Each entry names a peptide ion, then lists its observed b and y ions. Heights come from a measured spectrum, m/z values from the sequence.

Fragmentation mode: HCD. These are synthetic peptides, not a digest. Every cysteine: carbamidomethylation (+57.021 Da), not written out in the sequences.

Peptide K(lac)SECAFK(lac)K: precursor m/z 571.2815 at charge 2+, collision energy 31
picco 147.11: 999 y1, picco 283.17: 68 y4 2+, picco 288.16: 496 b2
picco 347.23: 905 y2, picco 417.20: 216 b3, picco 494.30: 238 y3
picco 565.33: 245 y4

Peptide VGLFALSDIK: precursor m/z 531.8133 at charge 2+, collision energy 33
picco 147.11: 340 y1, picco 157.10: 206 b2, picco 260.20: 426 y2
picco 270.18: 300 b3, picco 375.22: 94 y3, picco 462.26: 280 y4
picco 575.34: 384 y5, picco 646.38: 754 y6, picco 793.45: 999 y7
picco 906.53: 218 y8, picco 963.55: 502 y9

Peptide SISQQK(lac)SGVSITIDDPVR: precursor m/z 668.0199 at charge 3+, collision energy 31
picco 175.12: 752 y1, picco 186.12: 713 y3 2+, picco 201.12: 864 b2
picco 274.19: 16 y2, picco 288.16: 224 b3, picco 371.24: 926 y3
picco 408.22: 122 y7 2+, picco 416.21: 516 b4, picco 444.72: 18 b8 2+
picco 486.27: 278 y4, picco 494.26: 55 b9 2+, picco 537.77: 24 b10 2+
picco 544.27: 257 b5, picco 601.29: 691 y5, picco 629.84: 35 y12 2+
picco 714.38: 386 y6, picco 744.39: 117 b6, picco 815.43: 999 y7
picco 831.42: 38 b7, picco 888.44: 203 b8, picco 901.47: 44 y16 2+
picco 914.47: 33 b17 2+, picco 928.51: 97 y8, picco 987.51: 119 b9
picco 1015.54: 293 y9, picco 1074.54: 99 b10, picco 1114.61: 86 y10
picco 1187.63: 82 b11, picco 1258.66: 5 y12

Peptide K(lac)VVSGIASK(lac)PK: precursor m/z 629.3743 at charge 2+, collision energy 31
picco 147.11: 999 y1, picco 244.17: 294 y2, picco 300.19: 512 b2
picco 399.26: 149 b3, picco 444.28: 66 y3, picco 486.29: 18 b4
picco 507.80: 18 b9 2+, picco 529.32: 22 y10 2+, picco 531.31: 81 y4
picco 543.31: 23 b5, picco 602.35: 112 y5, picco 772.46: 97 y7
picco 814.47: 5 b8, picco 859.49: 519 y8, picco 958.56: 541 y9
picco 1014.58: 3 b9, picco 1057.63: 134 y10

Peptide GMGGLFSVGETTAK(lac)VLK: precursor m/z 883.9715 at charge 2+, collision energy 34
picco 147.11: 255 y1, picco 260.20: 135 y2, picco 303.11: 118 b4
picco 359.27: 103 y3, picco 559.38: 173 y4, picco 731.47: 115 y6
picco 832.51: 267 y7, picco 1018.58: 999 y9, picco 1117.65: 293 y10
picco 1204.68: 735 y11, picco 1351.75: 482 y12

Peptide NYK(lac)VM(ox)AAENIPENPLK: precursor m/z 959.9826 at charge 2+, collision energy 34
picco 147.11: 85 y1, picco 260.20: 27 y2, picco 278.11: 80 b2
picco 357.25: 329 y3, picco 471.29: 162 y4, picco 478.23: 825 b3
picco 577.30: 126 b4, picco 697.39: 999 y6, picco 724.33: 32 b5
picco 795.37: 28 b6, picco 810.47: 74 y7, picco 924.51: 85 y8
picco 1053.56: 135 y9, picco 1124.59: 207 y10, picco 1195.63: 187 y11
picco 1342.67: 175 y12, picco 1441.74: 93 y13

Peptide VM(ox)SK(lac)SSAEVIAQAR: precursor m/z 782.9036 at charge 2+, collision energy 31
picco 175.12: 523 y1, picco 246.16: 173 y2, picco 247.11: 508 b2
picco 334.14: 258 b3, picco 374.21: 140 y3, picco 445.25: 377 y4
picco 534.26: 44 b4, picco 558.34: 365 y5, picco 621.29: 16 b5
picco 657.40: 208 y6, picco 708.32: 62 b6, picco 786.45: 335 y7
picco 857.48: 215 y8, picco 908.40: 21 b8, picco 944.52: 307 y9
picco 1007.47: 38 b9, picco 1031.55: 999 y10, picco 1231.66: 246 y11
picco 1318.70: 897 y12

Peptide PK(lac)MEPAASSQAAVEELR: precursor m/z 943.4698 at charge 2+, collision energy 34
picco 175.12: 187 y1, picco 288.20: 102 y2, picco 298.18: 713 b2
picco 417.25: 55 y3, picco 429.22: 306 b3, picco 545.28: 23 y10 2+
picco 546.29: 52 y4, picco 558.26: 276 b4, picco 645.36: 27 y5
picco 664.84: 23 y13 2+, picco 716.39: 55 y6, picco 726.35: 19 b6
picco 787.43: 57 y7, picco 894.94: 15 y16 2+, picco 915.49: 29 y8
picco 1002.52: 80 y9, picco 1089.55: 180 y10, picco 1160.59: 122 y11
picco 1231.63: 93 y12, picco 1328.68: 999 y13, picco 1457.72: 219 y14
picco 1588.76: 266 y15

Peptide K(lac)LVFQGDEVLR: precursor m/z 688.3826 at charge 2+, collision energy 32
picco 175.12: 51 y1, picco 288.20: 2 y2, picco 314.21: 31 b2
picco 373.22: 6 b6 2+, picco 387.27: 2 y3, picco 413.28: 22 b3
picco 495.25: 1 b8 2+, picco 516.31: 6 y4, picco 588.32: 1 y10 2+
picco 601.33: 2 b10 2+, picco 631.34: 1 y5, picco 688.36: 999 y6
picco 816.42: 11 y7, picco 963.49: 35 y8, picco 989.49: 3 b8
picco 1062.56: 43 y9, picco 1175.64: 12 y10, picco 1201.65: 14 b10

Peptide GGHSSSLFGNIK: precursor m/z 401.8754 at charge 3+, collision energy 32
picco 115.05: 86 b2, picco 147.11: 999 y1, picco 213.59: 16 b5 2+
picco 216.13: 28 y4 2+, picco 252.11: 128 b3, picco 260.20: 286 y2
picco 289.67: 209 y5 2+, picco 313.65: 29 b7 2+, picco 339.14: 81 b4
picco 346.21: 36 y6 2+, picco 374.24: 44 y3, picco 426.17: 29 b5
picco 431.26: 835 y4, picco 513.21: 187 b6, picco 578.33: 824 y5
picco 626.29: 121 b7, picco 691.41: 22 y6

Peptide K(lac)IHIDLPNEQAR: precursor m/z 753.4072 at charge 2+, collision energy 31
picco 175.12: 487 y1, picco 246.16: 80 y2, picco 314.21: 121 b2
picco 374.21: 112 y3, picco 451.27: 999 b3, picco 503.26: 33 y4
picco 528.28: 4 y9 2+, picco 564.35: 89 b4, picco 566.80: 45 b9 2+
picco 596.81: 979 y10 2+, picco 653.35: 82 y11 2+, picco 679.38: 322 b5
picco 714.35: 761 y6, picco 792.46: 121 b6, picco 827.44: 516 y7
picco 889.51: 11 b7, picco 942.46: 933 y8, picco 1055.55: 604 y9
picco 1192.61: 442 y10, picco 1305.69: 9 y11, picco 1331.70: 39 b11

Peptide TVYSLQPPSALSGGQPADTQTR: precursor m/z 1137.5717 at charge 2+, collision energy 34
picco 175.12: 183 y1, picco 201.12: 433 b2, picco 364.19: 126 b3
picco 505.27: 536 y4, picco 788.39: 396 y7, picco 791.89: 423 y16 2+
picco 1030.49: 180 y10, picco 1117.52: 292 y11, picco 1230.61: 100 y12
picco 1301.64: 81 y13, picco 1388.68: 169 y14, picco 1485.73: 227 y15
picco 1486.75: 214 b15, picco 1582.78: 999 y16, picco 1583.81: 878 b16